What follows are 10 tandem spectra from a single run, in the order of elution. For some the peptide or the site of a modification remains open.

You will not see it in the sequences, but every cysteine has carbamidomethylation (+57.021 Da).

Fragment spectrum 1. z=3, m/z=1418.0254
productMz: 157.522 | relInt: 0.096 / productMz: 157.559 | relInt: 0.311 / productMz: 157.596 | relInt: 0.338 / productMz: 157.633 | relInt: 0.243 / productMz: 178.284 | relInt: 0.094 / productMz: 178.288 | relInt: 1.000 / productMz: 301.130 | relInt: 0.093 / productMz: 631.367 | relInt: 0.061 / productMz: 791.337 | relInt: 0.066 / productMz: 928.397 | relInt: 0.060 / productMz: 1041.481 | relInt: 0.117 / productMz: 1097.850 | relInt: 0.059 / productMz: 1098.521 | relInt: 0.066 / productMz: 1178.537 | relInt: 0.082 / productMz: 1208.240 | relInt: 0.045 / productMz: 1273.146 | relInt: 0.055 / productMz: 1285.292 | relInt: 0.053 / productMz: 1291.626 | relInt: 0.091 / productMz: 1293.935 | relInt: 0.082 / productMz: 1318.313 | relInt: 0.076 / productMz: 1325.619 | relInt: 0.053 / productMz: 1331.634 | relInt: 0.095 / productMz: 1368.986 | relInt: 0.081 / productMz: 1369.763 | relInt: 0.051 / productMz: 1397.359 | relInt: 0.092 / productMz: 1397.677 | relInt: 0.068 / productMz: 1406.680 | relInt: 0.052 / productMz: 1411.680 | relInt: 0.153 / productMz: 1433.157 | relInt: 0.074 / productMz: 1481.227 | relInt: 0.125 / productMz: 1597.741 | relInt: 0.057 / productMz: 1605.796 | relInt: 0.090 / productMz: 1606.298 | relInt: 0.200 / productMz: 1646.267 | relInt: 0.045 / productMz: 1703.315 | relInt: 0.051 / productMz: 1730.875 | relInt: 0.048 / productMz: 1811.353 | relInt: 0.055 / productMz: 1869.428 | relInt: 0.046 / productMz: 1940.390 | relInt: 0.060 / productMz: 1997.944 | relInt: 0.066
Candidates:
1. YHVDFEHLHIGEETGMICVSRPTNPTGN[+0.9840]VITDEELLK [40%]
2. YHVDFEHLHIGEETGMICVSRPTN[+0.9840]PTGNVITDEELLK [30%]
Positional isomers that this scan does not fully resolve.
Fragment ions under the best match:
mz,ion
631.37,y5
1273.15,y23(2+)
1481.23,y27(2+)
1606.30,y29(2+)
1869.43,y33(2+)
301.13,b2
791.34,b6
928.40,b7
1041.48,b8
1178.54,b9
1291.63,b10
1703.32,b30(2+)
1811.35,b32(2+)
1940.39,b34(2+)

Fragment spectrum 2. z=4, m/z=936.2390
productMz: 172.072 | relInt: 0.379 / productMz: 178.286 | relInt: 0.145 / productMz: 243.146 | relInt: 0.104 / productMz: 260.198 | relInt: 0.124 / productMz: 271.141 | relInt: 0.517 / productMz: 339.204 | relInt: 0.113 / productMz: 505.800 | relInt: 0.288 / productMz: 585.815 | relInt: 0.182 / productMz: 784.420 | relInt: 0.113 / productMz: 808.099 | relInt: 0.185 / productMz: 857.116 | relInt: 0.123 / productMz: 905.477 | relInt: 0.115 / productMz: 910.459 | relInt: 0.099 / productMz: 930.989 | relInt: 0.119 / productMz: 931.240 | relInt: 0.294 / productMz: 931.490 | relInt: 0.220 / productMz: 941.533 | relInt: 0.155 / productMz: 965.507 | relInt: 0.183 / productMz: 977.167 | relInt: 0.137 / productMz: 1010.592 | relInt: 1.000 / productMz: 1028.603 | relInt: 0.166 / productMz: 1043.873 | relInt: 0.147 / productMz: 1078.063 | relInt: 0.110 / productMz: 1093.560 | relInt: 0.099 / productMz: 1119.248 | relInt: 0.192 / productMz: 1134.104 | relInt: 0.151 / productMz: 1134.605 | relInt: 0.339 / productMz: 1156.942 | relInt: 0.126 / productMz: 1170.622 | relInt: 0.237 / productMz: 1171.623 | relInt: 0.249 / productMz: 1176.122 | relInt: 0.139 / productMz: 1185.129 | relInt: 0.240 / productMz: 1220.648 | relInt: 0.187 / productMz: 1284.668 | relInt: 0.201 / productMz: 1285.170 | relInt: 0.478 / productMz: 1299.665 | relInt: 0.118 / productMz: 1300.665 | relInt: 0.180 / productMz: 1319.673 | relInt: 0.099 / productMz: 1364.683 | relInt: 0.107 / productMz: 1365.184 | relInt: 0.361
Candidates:
1. GNVINLSLGFSHPVDHQLPAGITADCPTQTEIVLK [40%]
Fragment ions:
mz,ion
260.20,y2
1028.60,y9
172.07,b2
271.14,b3
1134.10,b22(2+)
1010.59,y9-H2O
505.80,y9-H2O(2+)
1170.62,y10-H2O
585.82,y10-H2O(2+)
1319.67,b13-NH3
1176.12,b23-NH3(2+)
243.15,a3
339.20,internal-QLP
1134.61,b22(2+) iso1
1171.62,y10-H2O iso1

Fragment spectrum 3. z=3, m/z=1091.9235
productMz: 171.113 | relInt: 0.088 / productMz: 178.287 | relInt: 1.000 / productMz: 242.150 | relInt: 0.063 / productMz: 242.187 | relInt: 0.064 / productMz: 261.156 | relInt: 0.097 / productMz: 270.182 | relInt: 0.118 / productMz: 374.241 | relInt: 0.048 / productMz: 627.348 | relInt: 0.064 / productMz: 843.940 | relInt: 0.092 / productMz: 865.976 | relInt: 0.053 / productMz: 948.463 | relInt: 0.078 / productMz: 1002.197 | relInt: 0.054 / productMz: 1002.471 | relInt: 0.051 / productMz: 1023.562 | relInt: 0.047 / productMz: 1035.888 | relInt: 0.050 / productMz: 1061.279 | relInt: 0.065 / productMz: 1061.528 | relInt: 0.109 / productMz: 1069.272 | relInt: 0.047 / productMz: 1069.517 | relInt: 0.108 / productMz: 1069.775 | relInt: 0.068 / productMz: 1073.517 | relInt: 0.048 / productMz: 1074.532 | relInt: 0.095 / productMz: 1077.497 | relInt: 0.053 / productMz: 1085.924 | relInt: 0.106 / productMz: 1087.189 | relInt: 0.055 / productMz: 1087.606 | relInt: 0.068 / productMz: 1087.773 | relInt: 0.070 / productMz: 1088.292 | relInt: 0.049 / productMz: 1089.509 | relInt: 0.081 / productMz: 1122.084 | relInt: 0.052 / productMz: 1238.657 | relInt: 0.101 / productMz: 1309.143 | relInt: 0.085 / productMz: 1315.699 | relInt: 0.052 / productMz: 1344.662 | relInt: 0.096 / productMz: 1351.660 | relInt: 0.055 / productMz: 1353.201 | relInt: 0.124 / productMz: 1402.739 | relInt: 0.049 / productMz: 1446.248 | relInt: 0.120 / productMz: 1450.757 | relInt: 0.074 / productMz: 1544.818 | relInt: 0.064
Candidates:
1. VAVLSVTEGEDKPLKYPHMFAAASLMLLN[+0.9840]K [30%]
2. VAVLSVTEGEDKPLKYPHMFAAASLMLLNK as its M+1 isotope [5%]
A deamidated peptide is hard to tell from a heavier isotope of the unmodified one.
Fragment ions under the best match:
mz,ion
1544.82,y14
1023.56,y18(2+)
1087.61,y19(2+)
1353.20,y24(2+)
1402.74,y25(2+)
1446.25,y26(2+)
1002.20,y27(3+)
171.11,b2
270.18,b3
242.19,a3
1085.92,p-H2O(3+)

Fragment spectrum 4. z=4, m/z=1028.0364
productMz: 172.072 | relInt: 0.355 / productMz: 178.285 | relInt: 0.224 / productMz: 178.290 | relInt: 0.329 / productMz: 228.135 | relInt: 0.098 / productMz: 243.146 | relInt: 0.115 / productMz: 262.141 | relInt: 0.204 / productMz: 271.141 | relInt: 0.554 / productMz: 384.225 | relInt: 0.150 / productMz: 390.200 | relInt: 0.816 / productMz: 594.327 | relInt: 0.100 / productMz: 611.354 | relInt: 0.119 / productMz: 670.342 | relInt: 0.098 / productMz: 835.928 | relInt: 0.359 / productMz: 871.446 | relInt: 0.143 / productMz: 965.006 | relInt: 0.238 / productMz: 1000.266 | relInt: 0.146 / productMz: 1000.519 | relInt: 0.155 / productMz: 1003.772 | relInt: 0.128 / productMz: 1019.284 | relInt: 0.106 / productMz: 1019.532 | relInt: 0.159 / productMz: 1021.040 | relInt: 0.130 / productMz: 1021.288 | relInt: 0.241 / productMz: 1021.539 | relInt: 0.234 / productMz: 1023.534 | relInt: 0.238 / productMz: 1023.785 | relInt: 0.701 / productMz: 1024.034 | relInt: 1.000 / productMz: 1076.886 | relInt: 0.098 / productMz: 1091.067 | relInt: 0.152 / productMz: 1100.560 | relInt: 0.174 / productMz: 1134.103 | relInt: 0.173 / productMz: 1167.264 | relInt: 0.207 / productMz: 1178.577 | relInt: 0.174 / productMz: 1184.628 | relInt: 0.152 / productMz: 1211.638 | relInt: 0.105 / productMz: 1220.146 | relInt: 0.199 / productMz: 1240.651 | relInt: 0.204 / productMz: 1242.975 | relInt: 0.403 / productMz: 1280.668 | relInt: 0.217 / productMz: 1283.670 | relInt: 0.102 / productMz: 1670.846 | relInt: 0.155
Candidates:
1. GNVINLSLGFSHPVDHQLPAGITAECPT[-18.0106]QTEIVLKGADK [10%]
2. GNVINLSLGFSHPVDHQLPAGITAECPTQT[-18.0106]EIVLKGADK [10%]
3. GNVINLSLGFSHPVDHQLPAGITAE[-18.0106]CPTQTEIVLKGADK [5%]
4. GNVINLSLGFSHPVDHQLPAGITAECPTQTE[-18.0106]IVLKGADK [5%]
Positional isomers that this scan does not fully resolve.
Fragment ions under the best match:
mz,ion
262.14,y2
390.20,y4
1670.85,y15
835.93,y15(2+)
871.45,y16(2+)
1091.07,y21(2+)
1211.64,y23(2+)
172.07,b2
271.14,b3
384.23,b4
611.35,b6
965.01,b18(2+)
1134.10,b22(2+)
1184.63,b23(2+)
1220.15,b24(2+)
1240.65,b35(3+)
594.33,b6-NH3
243.15,a3
1023.53,p-H2O(4+)
1023.79,p-NH3(4+)
228.14,internal-IN
1024.03,p-NH3(4+) iso1

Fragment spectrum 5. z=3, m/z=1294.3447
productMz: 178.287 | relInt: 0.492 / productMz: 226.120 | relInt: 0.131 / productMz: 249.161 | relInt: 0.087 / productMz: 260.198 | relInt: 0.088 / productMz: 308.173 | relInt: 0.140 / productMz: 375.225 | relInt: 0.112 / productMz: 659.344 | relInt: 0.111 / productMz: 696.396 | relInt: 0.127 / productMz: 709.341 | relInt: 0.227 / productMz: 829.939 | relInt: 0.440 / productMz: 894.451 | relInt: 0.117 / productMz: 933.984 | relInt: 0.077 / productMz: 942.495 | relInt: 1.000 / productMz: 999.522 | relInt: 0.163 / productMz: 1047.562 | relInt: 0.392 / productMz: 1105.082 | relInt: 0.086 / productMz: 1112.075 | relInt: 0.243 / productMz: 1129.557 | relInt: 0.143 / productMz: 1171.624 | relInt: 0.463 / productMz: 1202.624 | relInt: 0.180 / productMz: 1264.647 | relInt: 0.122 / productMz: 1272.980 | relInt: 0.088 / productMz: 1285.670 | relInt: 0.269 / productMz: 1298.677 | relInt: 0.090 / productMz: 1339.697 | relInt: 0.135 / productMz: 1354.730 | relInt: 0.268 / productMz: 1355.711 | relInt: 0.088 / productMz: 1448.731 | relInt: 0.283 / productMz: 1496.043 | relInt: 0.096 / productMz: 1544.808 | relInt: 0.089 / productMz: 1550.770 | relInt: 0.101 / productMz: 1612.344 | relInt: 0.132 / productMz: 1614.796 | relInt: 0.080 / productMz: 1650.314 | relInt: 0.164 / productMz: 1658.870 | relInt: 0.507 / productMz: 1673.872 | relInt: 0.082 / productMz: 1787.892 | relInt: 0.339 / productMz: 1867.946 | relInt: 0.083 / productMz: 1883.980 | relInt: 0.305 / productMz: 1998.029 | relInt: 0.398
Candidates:
1. YIGPEVPKEDLIW[+3.9949]QDPLPQPIYNPTEQDIIDLK [40%]
Fragment ions:
mz,ion
260.20,y2
375.23,y3
1171.62,y10
1285.67,y11
1448.73,y12
1658.87,y14
829.94,y14(2+)
1883.98,y16
942.50,y16(2+)
1047.56,y18(2+)
1105.08,y19(2+)
659.34,b6
1354.73,b12
1544.81,b13
1787.89,b15
894.45,b15(2+)
1998.03,b17
999.52,b17(2+)
1112.08,b19(2+)
1298.68,b22(2+)
1867.95,b32(2+)
249.16,a2
226.12,internal-PQ
696.40,internal-PKEDLI

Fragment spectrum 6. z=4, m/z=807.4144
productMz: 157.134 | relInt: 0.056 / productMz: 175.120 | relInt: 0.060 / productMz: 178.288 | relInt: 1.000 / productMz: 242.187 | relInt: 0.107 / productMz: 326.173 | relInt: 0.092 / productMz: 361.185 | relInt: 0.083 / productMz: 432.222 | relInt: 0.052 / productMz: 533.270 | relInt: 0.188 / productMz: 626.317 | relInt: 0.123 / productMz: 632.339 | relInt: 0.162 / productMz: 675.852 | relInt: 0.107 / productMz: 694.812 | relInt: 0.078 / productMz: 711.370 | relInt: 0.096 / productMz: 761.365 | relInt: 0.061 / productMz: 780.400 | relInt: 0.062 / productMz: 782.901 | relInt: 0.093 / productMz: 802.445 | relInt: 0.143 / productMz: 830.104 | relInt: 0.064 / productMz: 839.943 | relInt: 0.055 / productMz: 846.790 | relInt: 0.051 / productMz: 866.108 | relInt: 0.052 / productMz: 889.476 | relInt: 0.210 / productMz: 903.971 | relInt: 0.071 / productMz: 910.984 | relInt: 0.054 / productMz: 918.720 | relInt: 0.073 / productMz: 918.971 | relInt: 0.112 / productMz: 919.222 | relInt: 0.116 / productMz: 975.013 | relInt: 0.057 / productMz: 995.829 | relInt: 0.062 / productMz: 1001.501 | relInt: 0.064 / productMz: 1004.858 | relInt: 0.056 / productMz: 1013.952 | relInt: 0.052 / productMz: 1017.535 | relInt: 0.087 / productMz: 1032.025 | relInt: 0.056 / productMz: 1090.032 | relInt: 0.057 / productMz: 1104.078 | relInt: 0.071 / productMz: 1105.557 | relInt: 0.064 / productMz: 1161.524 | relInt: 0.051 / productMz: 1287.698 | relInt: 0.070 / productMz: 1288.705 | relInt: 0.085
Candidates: not identified

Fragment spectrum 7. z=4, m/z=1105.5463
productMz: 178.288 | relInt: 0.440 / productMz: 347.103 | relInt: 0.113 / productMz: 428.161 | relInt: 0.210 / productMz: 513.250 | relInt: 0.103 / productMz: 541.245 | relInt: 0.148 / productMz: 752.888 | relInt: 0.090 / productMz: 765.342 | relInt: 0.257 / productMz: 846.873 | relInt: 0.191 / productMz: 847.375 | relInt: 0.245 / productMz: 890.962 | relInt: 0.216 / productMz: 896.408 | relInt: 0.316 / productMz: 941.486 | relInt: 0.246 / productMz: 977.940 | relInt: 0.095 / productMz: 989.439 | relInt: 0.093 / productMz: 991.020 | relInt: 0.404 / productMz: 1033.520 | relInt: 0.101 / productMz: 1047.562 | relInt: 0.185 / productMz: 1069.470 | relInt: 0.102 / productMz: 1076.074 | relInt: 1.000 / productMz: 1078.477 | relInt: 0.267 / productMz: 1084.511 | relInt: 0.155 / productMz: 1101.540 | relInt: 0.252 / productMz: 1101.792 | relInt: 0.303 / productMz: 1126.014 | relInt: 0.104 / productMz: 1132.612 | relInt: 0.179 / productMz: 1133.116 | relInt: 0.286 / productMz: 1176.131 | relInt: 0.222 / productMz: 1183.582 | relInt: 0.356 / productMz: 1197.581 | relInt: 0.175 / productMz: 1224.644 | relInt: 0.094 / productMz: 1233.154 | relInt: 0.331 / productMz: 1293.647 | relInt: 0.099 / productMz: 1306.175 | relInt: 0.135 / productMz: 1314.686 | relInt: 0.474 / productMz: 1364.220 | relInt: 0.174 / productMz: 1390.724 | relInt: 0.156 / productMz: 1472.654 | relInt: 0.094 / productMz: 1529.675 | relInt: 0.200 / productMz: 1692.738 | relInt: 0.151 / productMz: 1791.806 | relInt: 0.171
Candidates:
1. CIN[-17.0265]GITANKEVCEGYVYNSIGIVTYLNPFIGHHNGDIVGK [65%]
2. CINGITAN[-17.0265]KEVCEGYVYNSIGIVTYLNPFIGHHNGDIVGK [5%]
Positional isomers that this scan does not fully resolve.
Fragment ions under the best match:
mz,ion
1033.52,y10
1390.72,y13
752.89,y14(2+)
890.96,y16(2+)
941.49,y17(2+)
991.02,y18(2+)
1047.56,y19(2+)
1076.07,y20(2+)
1132.61,y21(2+)
1176.13,y22(2+)
1233.15,y23(2+)
1314.69,y24(2+)
1364.22,y25(2+)
428.16,b4
541.25,b5
1084.51,b10
1183.58,b11
1472.65,b13
1529.68,b14
765.34,b14(2+)
1692.74,b15
846.87,b15(2+)
1791.81,b16
896.41,b16(2+)
977.94,b17(2+)
1078.48,b19(2+)
1224.64,y23-NH3(2+)
1306.18,y24-NH3(2+)
1069.47,b19-H2O(2+)
1126.01,b20-H2O(2+)
513.25,a5
347.10,internal-CEG
847.38,b15(2+) iso1
1133.12,y21(2+) iso1

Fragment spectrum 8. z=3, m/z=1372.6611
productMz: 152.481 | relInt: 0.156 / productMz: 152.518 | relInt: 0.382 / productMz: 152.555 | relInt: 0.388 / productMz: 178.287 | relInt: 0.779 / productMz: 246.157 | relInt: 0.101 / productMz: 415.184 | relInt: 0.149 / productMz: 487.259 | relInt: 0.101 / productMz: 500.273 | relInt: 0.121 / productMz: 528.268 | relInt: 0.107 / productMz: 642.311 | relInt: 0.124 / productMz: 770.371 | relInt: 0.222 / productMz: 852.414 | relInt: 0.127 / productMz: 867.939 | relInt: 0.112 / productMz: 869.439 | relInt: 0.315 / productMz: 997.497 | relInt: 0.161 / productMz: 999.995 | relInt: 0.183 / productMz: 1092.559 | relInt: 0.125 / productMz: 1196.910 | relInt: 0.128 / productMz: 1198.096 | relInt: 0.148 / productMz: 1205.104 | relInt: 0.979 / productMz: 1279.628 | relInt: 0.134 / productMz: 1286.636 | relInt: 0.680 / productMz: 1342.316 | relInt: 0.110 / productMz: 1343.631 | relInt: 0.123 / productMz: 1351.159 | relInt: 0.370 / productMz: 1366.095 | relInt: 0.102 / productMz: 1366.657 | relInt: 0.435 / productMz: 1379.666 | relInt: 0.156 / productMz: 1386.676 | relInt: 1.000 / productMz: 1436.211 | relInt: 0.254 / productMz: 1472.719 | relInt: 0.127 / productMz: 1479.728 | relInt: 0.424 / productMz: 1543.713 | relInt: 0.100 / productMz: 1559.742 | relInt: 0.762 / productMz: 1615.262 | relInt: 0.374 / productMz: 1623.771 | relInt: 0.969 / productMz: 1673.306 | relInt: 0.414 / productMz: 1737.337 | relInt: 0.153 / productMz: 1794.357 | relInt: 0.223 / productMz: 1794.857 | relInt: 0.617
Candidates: no confident match

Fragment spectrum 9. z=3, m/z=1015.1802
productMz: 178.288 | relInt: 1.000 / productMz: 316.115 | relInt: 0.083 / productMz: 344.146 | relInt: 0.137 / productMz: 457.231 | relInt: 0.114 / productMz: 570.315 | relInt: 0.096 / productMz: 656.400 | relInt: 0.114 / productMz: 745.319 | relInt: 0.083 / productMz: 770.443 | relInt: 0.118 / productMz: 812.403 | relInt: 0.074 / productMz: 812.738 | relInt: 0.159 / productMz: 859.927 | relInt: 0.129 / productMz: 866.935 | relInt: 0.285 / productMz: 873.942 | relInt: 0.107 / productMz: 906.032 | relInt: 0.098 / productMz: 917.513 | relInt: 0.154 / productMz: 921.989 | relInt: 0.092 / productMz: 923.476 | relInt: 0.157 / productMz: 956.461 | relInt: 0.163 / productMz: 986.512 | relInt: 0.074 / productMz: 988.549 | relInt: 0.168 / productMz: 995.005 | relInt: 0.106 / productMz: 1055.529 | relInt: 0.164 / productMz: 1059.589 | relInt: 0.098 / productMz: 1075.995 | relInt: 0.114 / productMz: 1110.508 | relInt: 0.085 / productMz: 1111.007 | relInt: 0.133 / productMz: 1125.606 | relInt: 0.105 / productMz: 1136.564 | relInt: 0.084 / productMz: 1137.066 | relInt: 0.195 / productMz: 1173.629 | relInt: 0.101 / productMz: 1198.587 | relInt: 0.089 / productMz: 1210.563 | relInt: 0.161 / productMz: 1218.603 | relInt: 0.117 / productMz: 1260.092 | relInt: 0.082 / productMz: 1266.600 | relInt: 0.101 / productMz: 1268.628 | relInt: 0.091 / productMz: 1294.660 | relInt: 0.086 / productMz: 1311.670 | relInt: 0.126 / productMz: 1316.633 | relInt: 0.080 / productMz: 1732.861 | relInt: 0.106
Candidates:
1. DDLLLEEGAVE[+14.0157]LPEGEFNAAFNPE[+14.0157]AVVK [40%]
Fragment ions:
mz,ion
656.40,y6
770.44,y7
917.51,y8
988.55,y9
1059.59,y10
1173.63,y11
1732.86,y16
866.94,y16(2+)
923.48,y17(2+)
995.01,y18(2+)
344.15,b3
457.23,b4
570.32,b5
956.46,b9
1055.53,b10
1198.59,b11
1311.67,b12
316.12,internal-EEG

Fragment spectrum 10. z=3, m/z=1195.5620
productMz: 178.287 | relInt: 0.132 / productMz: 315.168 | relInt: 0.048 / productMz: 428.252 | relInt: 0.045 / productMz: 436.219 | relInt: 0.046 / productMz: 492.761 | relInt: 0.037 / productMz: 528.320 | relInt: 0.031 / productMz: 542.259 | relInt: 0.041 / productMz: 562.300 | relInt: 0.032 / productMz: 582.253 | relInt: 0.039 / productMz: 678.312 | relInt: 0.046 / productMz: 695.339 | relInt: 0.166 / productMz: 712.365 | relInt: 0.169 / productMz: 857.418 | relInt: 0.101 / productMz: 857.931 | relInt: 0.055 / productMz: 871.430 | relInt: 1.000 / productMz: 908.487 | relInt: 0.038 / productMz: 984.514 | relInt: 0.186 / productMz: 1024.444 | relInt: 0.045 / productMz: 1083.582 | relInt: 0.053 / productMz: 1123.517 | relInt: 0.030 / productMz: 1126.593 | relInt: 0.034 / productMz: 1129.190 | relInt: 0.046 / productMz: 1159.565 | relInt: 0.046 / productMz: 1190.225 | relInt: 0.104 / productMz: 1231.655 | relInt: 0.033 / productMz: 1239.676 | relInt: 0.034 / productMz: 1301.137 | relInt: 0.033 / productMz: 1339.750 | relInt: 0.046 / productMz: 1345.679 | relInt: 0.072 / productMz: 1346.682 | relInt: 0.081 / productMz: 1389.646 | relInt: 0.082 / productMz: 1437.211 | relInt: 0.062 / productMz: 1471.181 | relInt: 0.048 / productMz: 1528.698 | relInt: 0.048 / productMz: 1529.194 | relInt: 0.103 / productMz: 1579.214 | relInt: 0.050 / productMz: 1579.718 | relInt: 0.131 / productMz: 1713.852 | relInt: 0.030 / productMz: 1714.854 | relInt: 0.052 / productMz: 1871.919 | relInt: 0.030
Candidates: unassigned

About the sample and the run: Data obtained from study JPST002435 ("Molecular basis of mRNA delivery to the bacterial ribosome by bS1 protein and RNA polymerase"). Organism: Escherichia coli. Conditions of this sample: fraction: peptide SEC fraction 5. The protein sample was treated with trypsin for digestion. Acquisition details: instrument Orbitrap Fusion Lumos, fragmentation HCD.